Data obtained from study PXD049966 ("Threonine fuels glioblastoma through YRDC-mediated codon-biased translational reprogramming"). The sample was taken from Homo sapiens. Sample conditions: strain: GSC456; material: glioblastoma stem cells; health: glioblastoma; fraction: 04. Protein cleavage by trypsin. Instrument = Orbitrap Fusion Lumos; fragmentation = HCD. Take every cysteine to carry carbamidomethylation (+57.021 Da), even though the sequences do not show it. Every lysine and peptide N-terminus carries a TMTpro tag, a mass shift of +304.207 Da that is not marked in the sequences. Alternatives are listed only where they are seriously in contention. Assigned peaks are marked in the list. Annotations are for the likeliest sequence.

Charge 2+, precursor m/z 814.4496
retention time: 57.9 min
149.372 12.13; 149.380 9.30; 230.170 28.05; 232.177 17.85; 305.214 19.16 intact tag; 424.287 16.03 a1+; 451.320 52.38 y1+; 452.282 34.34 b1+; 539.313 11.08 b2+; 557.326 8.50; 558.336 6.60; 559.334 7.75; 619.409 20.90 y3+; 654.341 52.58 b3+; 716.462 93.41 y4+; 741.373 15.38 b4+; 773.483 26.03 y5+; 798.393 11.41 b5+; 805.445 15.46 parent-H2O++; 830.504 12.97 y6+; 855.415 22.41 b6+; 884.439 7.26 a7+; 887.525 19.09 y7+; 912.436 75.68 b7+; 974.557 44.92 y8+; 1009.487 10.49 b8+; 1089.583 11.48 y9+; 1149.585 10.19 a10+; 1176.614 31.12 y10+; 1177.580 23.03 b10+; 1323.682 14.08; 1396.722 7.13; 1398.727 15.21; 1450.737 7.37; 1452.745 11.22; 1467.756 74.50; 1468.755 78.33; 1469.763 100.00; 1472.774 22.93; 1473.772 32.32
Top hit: FSDSGGGPPAK
Reliability: very high
Modifications: only the fixed ones
Chemical formula: C60[13C]14H116N14[15N]4O22
Explained intensity: 58%
Bonds covered: 9 of 10
Protein: Pinin (PNN, Q9H307)
Protein's organism: Homo sapiens
Peptide ends: one end was not made by the enzyme